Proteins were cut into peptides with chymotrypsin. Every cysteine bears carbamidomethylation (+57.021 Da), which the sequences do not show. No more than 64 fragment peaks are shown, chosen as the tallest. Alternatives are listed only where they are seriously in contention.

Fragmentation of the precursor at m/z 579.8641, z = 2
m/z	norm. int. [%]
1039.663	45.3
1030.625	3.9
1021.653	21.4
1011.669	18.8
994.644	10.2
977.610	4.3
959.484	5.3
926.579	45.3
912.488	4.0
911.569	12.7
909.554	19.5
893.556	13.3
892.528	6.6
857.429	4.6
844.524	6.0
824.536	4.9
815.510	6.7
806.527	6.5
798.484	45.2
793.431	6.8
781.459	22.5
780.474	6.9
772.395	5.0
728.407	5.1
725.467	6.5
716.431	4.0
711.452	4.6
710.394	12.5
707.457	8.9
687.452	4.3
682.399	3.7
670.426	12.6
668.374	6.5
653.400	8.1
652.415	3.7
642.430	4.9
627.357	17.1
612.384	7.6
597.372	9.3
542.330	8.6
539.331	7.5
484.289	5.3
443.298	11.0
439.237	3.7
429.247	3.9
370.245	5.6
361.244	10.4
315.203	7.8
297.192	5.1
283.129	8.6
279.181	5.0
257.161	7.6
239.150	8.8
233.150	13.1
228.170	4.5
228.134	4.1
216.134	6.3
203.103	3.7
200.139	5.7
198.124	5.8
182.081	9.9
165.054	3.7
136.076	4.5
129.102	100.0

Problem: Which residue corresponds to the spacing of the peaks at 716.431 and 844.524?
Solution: The distance between the peaks is 128.093, which fits the residue mass of lysine (K), 128.095.

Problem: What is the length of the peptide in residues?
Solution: The peptide has 10 residues.

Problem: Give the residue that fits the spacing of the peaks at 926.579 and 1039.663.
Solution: The match is leucine or isoleucine (L/I): gap 113.084, residue mass 113.084.

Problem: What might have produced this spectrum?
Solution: KSVKNIQKIT
Confidence: high, 99%
Also possible: n/a

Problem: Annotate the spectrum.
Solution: {"y2": 233.150, "y3": 361.244, "y6": 716.431, "y7": 844.524, "y9": 1030.625, "b2": 216.134, "b3": 315.203, "b4": 443.298, "b6": 670.426, "b7": 798.484, "b8": 926.579, "b9": 1039.663, "b2-H2O": 198.124, "b3-H2O": 297.192, "b5-H2O": 539.331, "b6-H2O": 652.415, "b6-NH3": 653.400, "b7-H2O": 780.474, "b7-NH3": 781.459, "b8-NH3": 909.554, "b9-H2O": 1021.653, "a6": 642.430, "a9": 1011.669, "NI-CO internal": 200.139, "NI internal": 228.134, "VK internal": 228.170, "QK internal": 257.161, "IQK internal": 370.245, "SVKN internal": 429.247, "KNIQ internal": 484.289}

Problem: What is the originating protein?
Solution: F-ATPase gamma subunit (CELE_Y69A2AR.18, Q95XJ0), residues 36 to 45.